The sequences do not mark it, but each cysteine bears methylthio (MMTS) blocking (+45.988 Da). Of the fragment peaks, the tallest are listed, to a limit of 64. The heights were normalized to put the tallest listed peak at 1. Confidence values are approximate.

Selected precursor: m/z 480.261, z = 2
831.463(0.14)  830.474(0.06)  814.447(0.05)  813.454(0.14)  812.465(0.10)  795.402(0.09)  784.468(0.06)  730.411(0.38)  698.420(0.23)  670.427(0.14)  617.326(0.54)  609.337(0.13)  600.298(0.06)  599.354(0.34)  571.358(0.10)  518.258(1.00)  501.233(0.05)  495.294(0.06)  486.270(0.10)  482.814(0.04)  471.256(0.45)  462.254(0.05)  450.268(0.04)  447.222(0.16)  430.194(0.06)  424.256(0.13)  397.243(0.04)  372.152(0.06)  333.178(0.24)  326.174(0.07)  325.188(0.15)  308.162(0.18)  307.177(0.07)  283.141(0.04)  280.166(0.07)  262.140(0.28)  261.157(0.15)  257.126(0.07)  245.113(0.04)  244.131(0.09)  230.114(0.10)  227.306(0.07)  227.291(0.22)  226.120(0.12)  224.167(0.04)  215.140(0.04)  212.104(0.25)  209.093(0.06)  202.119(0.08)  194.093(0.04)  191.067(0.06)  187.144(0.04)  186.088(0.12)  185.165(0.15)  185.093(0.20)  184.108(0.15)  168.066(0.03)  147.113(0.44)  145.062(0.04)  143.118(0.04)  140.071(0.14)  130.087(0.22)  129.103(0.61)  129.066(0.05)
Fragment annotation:
y5 518.258
y1-H2O 129.103
y6 617.326
precursor-H2O++ 471.256
y1 147.113
y7 730.411
y2 262.140
b2-H2O 212.104
y3 333.178
y1-NH3 130.087
y4 447.222
b3-H2O 325.188
y8-H2O 813.454
y8 831.463
b4-H2O 424.256
b6-H2O 609.337
internal-AN 186.088
b2 230.114
y2-H2O 244.131
b8-H2O 795.402
a2 202.119
b3-NH3 326.174
internal-ANA 257.126
y6-NH3 600.298
y4-NH3 430.194
internal-ANAD 372.152
b5-H2O 495.294
y5-NH3 501.233
internal-TL-CO 187.144
internal-TL 215.140
y2-NH3 245.113
Peptide: QTLVANADK
Confidence in the match: very high
Next best: none in contention
Modified residues: none
Formula: C40H70N12O15
Monoisotopic mass: 958.5084 Da
Share of listed intensity explained: 66%
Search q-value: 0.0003

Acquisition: Organism: Arabidopsis thaliana. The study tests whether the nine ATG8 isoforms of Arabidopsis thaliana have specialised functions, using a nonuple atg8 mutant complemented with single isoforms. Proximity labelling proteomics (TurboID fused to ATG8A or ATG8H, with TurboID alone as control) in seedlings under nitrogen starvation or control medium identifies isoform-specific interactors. Recorded for this sample: strain: Col-0; material: seedlings, 7-day-old; extract: streptavidin pull-down of biotinylated proteins, on-bead trypsin digest. Proteolysis was carried out with trypsin. The instrument was Orbitrap Exploris 480, and the fragmentation method was HCD.